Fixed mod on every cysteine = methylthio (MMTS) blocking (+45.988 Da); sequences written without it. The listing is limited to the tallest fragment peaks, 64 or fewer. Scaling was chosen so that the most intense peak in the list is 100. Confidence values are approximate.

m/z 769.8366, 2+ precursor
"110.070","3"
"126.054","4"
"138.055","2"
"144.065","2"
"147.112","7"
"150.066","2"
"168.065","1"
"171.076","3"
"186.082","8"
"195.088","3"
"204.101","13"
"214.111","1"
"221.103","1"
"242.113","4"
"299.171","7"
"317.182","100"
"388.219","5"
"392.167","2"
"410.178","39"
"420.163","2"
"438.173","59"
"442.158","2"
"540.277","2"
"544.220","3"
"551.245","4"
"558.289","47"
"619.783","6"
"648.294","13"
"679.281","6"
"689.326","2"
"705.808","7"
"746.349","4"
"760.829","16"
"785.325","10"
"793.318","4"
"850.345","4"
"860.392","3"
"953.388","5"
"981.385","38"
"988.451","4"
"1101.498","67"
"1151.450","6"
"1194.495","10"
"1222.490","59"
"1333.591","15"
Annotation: 147.112 is y1+, 317.182 is y3+, 388.219 is y4+, 558.289 is y6+, 689.326 is y7+, 746.349 is y8+, 860.392 is y9+, 988.451 is y11+, 1101.498 is y12+, 619.783 is y13++, 648.294 is y14++, 705.808 is y15++, 438.173 is b5+, 679.281 is b8+, 793.318 is b9+, 850.345 is b10+, 981.385 is b11+, 1151.450 is b13+, 1222.490 is b14+, 299.171 is y3-H2O+, 420.163 is b5-H2O+, 410.178 is a5+, 953.388 is a11+, 1194.495 is a14+, 760.829 is precursor-H2O++, 171.076 is internal P(ox)G, 195.088 is internal GH, 242.113 is internal P(ox)GA, 544.220 is internal P(ox)GANGM, 110.070 is Imm-H
Proposed sequence: GADGHP(ox)GANGMP(ox)GAP(ox)GK
Conf.: 75%

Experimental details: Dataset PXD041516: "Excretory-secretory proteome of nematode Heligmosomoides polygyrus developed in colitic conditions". The specimen is from Heligmosomoides polygyrus bakeri. The sample: material: excretory-secretory products; time: L4 stage (6 days post infection). The peptides come from proteins digested with trypsin. Instrument for these spectra: LTQ Orbitrap Elite.